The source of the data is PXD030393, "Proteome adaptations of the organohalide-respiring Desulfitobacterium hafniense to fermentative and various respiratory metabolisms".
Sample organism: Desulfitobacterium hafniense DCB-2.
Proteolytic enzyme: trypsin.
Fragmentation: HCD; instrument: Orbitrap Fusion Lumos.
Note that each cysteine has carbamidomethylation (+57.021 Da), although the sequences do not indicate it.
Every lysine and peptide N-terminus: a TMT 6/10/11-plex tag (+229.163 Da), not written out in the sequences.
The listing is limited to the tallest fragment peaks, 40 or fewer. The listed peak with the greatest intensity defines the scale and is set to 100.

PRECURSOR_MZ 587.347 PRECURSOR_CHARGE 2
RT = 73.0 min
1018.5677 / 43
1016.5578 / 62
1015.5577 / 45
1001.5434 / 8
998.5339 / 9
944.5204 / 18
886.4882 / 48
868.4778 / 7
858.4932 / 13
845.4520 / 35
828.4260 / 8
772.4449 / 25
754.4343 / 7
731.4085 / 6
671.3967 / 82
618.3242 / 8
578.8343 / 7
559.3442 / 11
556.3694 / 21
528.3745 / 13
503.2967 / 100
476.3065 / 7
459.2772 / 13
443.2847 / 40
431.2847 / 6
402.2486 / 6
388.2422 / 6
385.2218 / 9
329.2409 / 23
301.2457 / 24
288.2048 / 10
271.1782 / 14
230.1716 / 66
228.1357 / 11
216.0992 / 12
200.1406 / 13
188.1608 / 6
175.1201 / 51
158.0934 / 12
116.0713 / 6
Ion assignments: {"y4": 503.30, "b4": 671.40, "whole tag": 230.17, "y1": 175.12, "b6": 886.49, "b2": 443.28, "y7": 845.45, "b5": 772.44, "a1": 301.25, "b1": 329.24, "b3": 556.37, "y2-NH3": 271.18, "a6": 858.49, "internal NI-CO": 200.14, "a3": 528.37, "y1-NH3": 158.09, "internal TN": 216.10, "internal NI": 228.14, "y2": 288.20, "y3-NH3": 385.22, "y5": 618.32, "y7-NH3": 828.43, "b5-H2O": 754.43, "b6-H2O": 868.48, "prec-NH3²⁺": 578.83, "y3": 402.25, "y6": 731.41}
Proposed peptide: VNIDTNIR
Confidence: very high
Mods: only the fixed ones | Elemental formula: C47[13C]4H89N14[15N]O16 | Monoisotopic mass: 1172.6716 Da | Bond coverage: 7 of 7 | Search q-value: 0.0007 | Organism: Desulfitobacterium hafniense | Order not fixed by the main ion series: none